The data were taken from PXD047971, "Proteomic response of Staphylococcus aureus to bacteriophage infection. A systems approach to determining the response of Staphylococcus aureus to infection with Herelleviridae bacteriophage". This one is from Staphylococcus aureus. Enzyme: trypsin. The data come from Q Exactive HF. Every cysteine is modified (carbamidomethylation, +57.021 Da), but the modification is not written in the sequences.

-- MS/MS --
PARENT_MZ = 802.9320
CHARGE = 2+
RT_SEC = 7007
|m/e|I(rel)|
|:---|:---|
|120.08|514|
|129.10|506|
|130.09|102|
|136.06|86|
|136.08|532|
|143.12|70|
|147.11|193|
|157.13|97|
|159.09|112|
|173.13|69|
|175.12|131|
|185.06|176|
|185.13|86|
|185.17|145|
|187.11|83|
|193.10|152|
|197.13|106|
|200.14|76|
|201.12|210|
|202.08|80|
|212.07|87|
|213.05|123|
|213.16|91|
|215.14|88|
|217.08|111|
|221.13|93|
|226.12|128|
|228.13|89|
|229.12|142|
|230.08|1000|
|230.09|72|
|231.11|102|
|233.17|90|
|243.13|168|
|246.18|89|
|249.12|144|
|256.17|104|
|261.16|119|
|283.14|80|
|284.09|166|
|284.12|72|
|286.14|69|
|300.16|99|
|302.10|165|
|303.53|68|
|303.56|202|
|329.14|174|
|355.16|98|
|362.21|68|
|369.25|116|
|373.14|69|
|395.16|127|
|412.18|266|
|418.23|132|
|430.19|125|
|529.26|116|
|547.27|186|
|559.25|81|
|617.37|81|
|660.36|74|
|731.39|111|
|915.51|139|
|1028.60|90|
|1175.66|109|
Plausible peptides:
* DNVTFILAAIEGDKV	secure, 99%
Modified residues: none
Elemental formula: C72H117N17O24
Mass error: +2.3 ppm
Bond coverage: 10 of 14
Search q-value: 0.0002
Observed mass: 1603.849 Da
Fragment ions:
ion	m/z
imm. F	120.08
a2	202.08
b2-18	212.07
b2-17	213.05
b2	230.08
y2	246.18
int LAA	256.17
int EGD-18	284.09
int IEG	300.16
int EGD	302.10
b3	329.14
int TFI	362.21
int ILAA	369.25
b4-18	412.18
y4	418.23
b4	430.19
y5-18	529.26
y5	547.27
b5-18	559.25
y6	660.36
y7	731.39
y9	915.51
y10	1028.60
y11	1175.66